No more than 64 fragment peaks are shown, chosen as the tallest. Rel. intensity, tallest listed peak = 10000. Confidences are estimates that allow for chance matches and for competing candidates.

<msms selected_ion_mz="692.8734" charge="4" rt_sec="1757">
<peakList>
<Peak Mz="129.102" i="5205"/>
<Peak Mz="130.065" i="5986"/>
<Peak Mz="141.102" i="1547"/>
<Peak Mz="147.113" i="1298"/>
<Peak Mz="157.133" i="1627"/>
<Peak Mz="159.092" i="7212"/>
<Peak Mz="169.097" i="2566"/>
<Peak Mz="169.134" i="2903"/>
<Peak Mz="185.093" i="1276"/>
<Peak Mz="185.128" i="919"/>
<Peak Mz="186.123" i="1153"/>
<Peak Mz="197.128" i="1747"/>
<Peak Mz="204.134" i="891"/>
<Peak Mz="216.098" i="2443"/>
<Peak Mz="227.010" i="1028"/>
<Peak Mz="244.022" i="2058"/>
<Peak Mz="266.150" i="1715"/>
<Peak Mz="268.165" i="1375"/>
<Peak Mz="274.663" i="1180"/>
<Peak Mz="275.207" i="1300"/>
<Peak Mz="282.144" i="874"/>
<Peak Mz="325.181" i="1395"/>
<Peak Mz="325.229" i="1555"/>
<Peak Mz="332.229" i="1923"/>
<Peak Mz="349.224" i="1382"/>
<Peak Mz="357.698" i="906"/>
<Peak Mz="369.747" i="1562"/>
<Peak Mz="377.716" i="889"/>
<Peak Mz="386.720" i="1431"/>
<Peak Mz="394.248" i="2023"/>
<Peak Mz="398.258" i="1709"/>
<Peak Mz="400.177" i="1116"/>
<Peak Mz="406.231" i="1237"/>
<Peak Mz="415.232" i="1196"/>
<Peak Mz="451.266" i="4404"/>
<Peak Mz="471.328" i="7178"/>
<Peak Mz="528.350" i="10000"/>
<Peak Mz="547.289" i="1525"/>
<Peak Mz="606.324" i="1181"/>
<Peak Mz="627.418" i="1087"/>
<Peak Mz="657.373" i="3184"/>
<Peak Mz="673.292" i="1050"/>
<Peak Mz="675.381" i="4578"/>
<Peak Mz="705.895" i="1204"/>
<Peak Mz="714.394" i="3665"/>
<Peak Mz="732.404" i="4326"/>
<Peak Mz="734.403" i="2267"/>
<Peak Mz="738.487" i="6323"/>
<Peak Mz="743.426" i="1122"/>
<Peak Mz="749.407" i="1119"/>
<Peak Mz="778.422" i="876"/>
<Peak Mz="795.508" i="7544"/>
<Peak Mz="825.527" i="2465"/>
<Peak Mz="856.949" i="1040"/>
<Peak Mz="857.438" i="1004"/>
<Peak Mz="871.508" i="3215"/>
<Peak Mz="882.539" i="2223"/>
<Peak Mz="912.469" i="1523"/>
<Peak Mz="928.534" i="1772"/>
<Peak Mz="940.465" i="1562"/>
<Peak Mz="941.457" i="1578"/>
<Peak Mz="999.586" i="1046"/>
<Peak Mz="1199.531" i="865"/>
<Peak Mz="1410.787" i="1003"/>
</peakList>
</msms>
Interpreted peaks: no ion series assigned
Best hit: no reliable match

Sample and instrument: The sample originates from Homo sapiens. Cleaved with trypsin. Acquisition details: instrument Orbitrap Exploris 480, fragmentation HCD.